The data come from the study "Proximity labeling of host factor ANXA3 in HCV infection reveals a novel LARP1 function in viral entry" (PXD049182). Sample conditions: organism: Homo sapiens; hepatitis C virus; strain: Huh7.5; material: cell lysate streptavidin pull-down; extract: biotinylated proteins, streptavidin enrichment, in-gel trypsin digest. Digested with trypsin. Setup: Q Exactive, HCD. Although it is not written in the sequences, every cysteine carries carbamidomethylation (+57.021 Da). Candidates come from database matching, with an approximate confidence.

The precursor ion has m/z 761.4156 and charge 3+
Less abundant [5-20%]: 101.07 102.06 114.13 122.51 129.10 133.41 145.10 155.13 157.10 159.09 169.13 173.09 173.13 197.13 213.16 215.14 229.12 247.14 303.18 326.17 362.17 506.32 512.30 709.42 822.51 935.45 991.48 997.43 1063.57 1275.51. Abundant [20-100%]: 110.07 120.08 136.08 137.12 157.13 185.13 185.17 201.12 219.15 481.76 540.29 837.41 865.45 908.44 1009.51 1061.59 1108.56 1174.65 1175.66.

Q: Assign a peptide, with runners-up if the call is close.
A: ALAFHPVEPVLVTASEDHTLK(+8)
Match confidence: firm
Lower-ranked matches: -

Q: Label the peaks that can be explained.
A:
mz,ion
102.06,imm E
110.07,imm H
120.08,imm F
137.12,y1-H2O
145.10,int. TA-CO
155.13,y1
157.13,a2
169.13,int. PV-CO
173.09,int. TA
173.13,int. VT-CO
185.13,b2
185.17,int. VL-CO
197.13,int. PV
201.12,int. VT
213.16,int. VL
215.14,int. TL
229.12,int. VE
326.17,int. PVE
481.76,b9^2+
506.32,y4
540.29,b5
837.41,y7
865.45,b8
908.44,y8
991.48,y9-H2O
1009.51,y9
1061.59,b10
1108.56,y10
1174.65,b11

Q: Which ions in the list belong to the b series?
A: b2, b5, b8, b9, b10 and b11.

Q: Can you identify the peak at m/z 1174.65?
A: Ion b11 is the peak at m/z 1174.65: the first 11 residues (ALAFHPVEPVL), charge 1+.

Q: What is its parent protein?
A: Striatin-3 (STRN3, Q13033, Homo sapiens), residues 485 to 505.